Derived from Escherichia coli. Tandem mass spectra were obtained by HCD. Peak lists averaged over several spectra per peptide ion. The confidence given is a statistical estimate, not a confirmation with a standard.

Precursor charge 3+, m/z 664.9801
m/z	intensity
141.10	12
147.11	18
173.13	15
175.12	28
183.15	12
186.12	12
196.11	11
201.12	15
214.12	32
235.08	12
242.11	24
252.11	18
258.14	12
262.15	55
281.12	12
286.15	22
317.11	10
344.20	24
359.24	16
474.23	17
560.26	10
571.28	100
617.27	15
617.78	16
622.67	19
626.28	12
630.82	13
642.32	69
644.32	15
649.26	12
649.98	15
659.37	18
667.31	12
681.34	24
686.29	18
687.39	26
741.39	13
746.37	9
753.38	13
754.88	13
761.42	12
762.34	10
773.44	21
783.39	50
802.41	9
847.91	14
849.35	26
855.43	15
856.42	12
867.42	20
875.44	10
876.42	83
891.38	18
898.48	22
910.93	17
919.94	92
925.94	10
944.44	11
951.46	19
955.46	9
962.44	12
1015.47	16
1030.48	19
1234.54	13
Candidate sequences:
  QGDDLHIETQN[+0.9840]VAPPDSR	90%
PTMs: deamidation on N11; Formula: C82H129N25O33; Calculated mass: 1991.9185 Da; Bond coverage: 7 of 17; From protein: Zinc chaperone YeiR (yeiR, P33030); Species: Escherichia coli; Order not shown by the fragments: Q1-Q10, P15-D16
Peaks accounted for:
y5	571.28
y6	642.32
y2	262.15
y1	175.12
y5^2+	286.15
b8-NH3	891.38
y4	474.23
b11-H2O^2+	617.78
b11-H2O	1234.54
y7	741.39
y8	856.42
b6-NH3	649.26
b7-NH3	762.34
b10-H2O^2+	560.26